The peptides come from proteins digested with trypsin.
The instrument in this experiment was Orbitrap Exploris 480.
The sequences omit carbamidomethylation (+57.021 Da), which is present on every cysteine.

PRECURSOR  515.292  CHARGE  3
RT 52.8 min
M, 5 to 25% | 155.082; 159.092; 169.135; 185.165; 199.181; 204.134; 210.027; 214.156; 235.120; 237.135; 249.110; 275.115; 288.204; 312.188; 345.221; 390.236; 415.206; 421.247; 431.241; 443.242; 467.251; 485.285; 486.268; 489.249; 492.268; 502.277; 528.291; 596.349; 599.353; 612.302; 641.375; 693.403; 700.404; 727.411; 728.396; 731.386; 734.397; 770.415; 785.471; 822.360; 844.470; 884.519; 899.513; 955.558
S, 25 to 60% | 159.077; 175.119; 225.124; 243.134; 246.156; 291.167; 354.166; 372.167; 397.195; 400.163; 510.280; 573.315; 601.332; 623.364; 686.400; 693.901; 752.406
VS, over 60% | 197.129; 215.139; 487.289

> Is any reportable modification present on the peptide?
Nope.

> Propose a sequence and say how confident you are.
ASPPHVAAIVNPVSGK (confidence 0.99)

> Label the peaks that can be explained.
b2 159.077, y2 204.134, y3 291.167, y4 390.236, internal PPHV 431.241, y5 487.289, internal PPHVA 502.277, internal PPHVAA 573.315, y12²⁺ 596.349, y6 601.332, y14²⁺ 693.403, y14²⁺ iso1 693.901, y7 700.404, y15-NH3²⁺ 728.396, b8 731.386, b9 844.470, y9 884.519, y10 955.558

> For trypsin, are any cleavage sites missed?
The peptide contains none.

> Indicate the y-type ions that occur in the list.
y2, y3, y4, y5, y6, y7, y9, y10, y12 and y14.